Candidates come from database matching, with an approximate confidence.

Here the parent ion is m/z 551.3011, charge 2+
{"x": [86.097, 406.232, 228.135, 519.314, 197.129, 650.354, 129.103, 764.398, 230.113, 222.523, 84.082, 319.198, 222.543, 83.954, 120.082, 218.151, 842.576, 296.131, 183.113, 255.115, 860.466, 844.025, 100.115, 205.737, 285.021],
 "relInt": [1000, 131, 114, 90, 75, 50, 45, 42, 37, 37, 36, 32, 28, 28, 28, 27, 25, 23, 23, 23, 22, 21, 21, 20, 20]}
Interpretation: (-17.03)-QIINMISTAK [99%]
Molecular formula: C48H84N12O15S; Theoretical neutral mass: 1100.5900 Da; Precursor mass error: -2.1 ppm; Cleavages seen: 6 of 9; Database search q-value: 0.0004; Protein: Replication factor C subunit 1 (SMACR_06758, A0A8S8ZRS9); Taxon: Sordaria macrospora; Precursor neutral mass: 1100.588 Da; Residues whose order the peaks leave open: Q1-I3, A9-K10
Identified fragments:
218.151  y2
319.198  y3
406.232  y4
519.314  y5
650.354  y6
764.398  y7
129.103  y1-H2O
197.129  a2
228.135  int(IN)
84.082  imm K-NH3
86.097  imm L/I

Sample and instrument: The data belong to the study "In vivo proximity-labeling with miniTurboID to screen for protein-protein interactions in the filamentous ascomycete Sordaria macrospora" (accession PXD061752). Sample species: Sordaria macrospora. The sample: material: mycelium, biotin affinity-enriched proteins; medium: Biomalt maize medium. The digestion used trypsin. MS instrument: Q Exactive HF. The peak lists were processed by MaxQuant, which moves fragments of known charge to their 1+ m/z.